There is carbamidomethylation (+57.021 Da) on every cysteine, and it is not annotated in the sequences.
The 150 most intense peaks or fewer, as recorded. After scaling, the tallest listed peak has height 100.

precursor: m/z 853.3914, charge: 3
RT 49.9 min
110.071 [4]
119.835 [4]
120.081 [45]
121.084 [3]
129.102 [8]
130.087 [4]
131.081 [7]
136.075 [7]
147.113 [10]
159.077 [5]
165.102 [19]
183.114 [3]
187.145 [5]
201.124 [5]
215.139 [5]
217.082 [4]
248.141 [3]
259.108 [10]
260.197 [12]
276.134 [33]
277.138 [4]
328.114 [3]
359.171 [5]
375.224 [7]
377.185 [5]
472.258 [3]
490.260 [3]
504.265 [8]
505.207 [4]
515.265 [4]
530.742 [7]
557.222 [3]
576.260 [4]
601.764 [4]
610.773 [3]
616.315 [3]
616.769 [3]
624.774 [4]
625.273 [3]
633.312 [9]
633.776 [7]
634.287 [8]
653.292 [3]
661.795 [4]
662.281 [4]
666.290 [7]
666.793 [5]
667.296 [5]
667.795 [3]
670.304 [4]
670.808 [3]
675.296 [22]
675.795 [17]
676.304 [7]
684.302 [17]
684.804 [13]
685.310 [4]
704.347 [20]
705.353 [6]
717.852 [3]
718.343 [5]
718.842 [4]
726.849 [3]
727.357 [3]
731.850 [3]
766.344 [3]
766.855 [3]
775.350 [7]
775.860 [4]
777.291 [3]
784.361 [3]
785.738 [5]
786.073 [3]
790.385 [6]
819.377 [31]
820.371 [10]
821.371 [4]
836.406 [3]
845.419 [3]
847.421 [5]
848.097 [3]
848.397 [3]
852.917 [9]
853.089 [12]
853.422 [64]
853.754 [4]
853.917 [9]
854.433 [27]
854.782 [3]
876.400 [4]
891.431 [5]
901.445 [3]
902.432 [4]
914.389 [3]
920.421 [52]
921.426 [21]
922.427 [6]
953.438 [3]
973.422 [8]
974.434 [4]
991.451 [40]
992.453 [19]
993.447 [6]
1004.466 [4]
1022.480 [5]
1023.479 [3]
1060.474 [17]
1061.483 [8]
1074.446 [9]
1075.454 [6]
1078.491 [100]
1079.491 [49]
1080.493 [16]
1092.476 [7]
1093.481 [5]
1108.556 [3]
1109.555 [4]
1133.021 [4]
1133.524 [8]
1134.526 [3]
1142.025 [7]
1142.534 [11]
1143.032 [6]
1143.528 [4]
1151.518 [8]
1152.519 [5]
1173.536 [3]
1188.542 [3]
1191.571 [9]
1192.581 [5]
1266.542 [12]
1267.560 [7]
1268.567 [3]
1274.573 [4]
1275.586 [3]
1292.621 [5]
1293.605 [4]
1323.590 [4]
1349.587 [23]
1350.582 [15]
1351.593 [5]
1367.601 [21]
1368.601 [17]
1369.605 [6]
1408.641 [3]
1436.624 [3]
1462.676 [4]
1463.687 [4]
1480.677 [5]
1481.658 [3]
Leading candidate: FQTIYHTMEDTISATDAEEDLK
ID confidence: confident, 99%
Lower-ranked matches: none found
Modifications: none
Theoretical neutral mass: 2557.1530 Da
Error: -0.3 ppm
Backbone bonds with an ion: 20 of 21
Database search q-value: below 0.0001
Organism: Scophthalmus maximus
Measured neutral mass: 2557.152 Da
Order taken from the database: F1-Q2
Peaks accounted for: imm H 110.071; imm F 120.081; imm F iso1 121.084; y1-H2O 129.102; y1-NH3 130.087; int. SA-CO 131.081; imm Y 136.075; y1 147.113; int. SA 159.077; int. IS-H2O 183.114; int. TI-CO 187.145; int. IS 201.124; int. TI 215.139; int. DT 217.082; a2 248.141; b2-NH3 259.108; y2 260.197; b2 276.134; b2 iso1 277.138; b3-H2O 359.171; y3 375.224; b3 377.185; b4-H2O 472.258; b4 490.260; y4 504.265; int. TIYH 515.265; y10-H2O(2+) 530.742; b9(2+) 576.260; b10-H2O(2+) 624.774; b10-H2O(2+) iso1 625.273; y5 633.312; b10(2+) 633.776; b11-H2O(2+) 675.296; b11-H2O(2+) iso1 675.795; b11(2+) 684.302; b11(2+) iso1 684.804; b11(2+) iso2 685.310; y6 704.347; y6 iso1 705.353; b12-H2O(2+) 731.850; b13-H2O(2+) 775.350; b13(2+) 784.361; b6 790.385; y7 819.377; b7 891.431; y8 920.421; y8 iso1 921.426; y8 iso2 922.427; y17(2+) 953.438; y9 991.451; y9 iso1 992.453; b8-H2O 1004.466; b8 1022.480; b8 iso1 1023.479; y10-H2O 1060.474; y10-H2O iso1 1061.483; y10 1078.491; y10 iso1 1079.491; y10 iso2 1080.493; b19(2+) 1092.476; y20-H2O(2+) 1133.021; b9-H2O 1133.524; b9-H2O iso1 1134.526; y20(2+) 1142.025; y20(2+) iso1 1142.534; y20(2+) iso2 1143.032; y20(2+) iso3 1143.528; b9 1151.518; b9 iso1 1152.519; y11 1191.571; y11 iso1 1192.581; b10 1266.542; y12 1292.621; b11-H2O 1349.587; b11-H2O iso1 1350.582; b11-H2O iso2 1351.593; b11 1367.601; b11 iso1 1368.601; b11 iso2 1369.605; b12-H2O 1462.676; b12-H2O iso1 1463.687; b12 1480.677

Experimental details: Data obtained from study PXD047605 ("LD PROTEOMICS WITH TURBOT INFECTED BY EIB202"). Sampled organism(s): Scophthalmus maximus. The sample: material: liver lipid droplets; time: 48 hours post-injection; treatment: PBS injection (control). Proteolysis: trypsin. Instrument = Q Exactive HF; fragmentation = HCD.